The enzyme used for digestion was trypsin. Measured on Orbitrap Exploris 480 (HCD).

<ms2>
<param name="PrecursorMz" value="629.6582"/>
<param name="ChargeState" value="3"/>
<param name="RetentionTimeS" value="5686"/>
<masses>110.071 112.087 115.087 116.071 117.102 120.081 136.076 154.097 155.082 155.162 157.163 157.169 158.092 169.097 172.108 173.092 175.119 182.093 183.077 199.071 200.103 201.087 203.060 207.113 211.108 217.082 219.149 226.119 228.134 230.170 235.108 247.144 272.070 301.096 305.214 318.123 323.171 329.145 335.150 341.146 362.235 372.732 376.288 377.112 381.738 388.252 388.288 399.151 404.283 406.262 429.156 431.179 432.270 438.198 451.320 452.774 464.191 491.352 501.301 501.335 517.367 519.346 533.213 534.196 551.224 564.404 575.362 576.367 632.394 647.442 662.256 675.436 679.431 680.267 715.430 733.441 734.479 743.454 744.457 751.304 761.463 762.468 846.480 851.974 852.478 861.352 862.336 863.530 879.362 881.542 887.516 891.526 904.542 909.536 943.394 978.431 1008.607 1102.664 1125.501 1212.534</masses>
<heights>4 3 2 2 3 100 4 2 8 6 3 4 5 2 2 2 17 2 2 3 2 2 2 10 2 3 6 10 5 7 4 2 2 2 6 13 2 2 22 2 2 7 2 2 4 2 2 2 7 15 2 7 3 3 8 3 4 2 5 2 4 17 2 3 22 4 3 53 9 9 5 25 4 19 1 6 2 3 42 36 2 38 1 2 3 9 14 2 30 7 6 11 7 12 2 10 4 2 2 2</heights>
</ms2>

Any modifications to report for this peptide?
Yes, the following: a TMTpro tag on the N-terminus and carbamidomethylation on C13.

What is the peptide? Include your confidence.
[+304.2071]-TLGVSFVQAESEC[+57.0215]R
ID confidence: 99%

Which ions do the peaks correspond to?
120.081 -> F immonium | 576.367 -> b3 | 744.457 -> b5-H2O | 762.468 -> b5 | 751.304 -> y6 | 879.362 -> y7 | 675.436 -> b4 | 551.224 -> y4 | 335.150 -> y2 | 680.267 -> y5 | 519.346 -> b2 | 175.119 -> y1 | 406.262 -> b1 | 862.336 -> y7-NH3 | 318.123 -> y2-NH3 | 909.536 -> b6 | 891.526 -> b6-H2O | 978.431 -> y8 | 207.113 -> SF-CO internal | 647.442 -> a4 | 861.352 -> y7-H2O | 431.179 -> y7-H2O^2 | 881.542 -> a6 | 305.214 -> whole tag | 219.149 -> FV-CO internal | 158.092 -> y1-NH3 | 228.134 -> VQ internal | 662.256 -> y5-H2O | 235.108 -> SF internal | 464.191 -> y3 | 1008.607 -> b7 | 534.196 -> y4-NH3 | 199.071 -> ES-H2O internal | 217.082 -> ES internal | 112.087 -> R-NH3 immonium | 501.335 -> b2-H2O | 183.077 -> AE-H2O internal | 1212.534 -> y10 | 491.352 -> a2 | 200.103 -> QA internal | 201.087 -> AE internal | 173.092 -> AE-CO internal | 172.108 -> QA-CO internal | 377.112 -> SEC[+57.0215] internal | 247.144 -> FV internal | 329.145 -> QAE internal | 533.213 -> y4-H2O | 1125.501 -> y9
Apparently also in the isolation window: [+304.2071]-VLDTPGPPQDLK[+304.2071] [z=3] - 451.320 -> y1 | 517.367 -> b2 | 564.404 -> y2 | 632.394 -> b3 | 679.431 -> y3 | 733.441 -> b4 | 887.516 -> b6 | 904.542 -> y5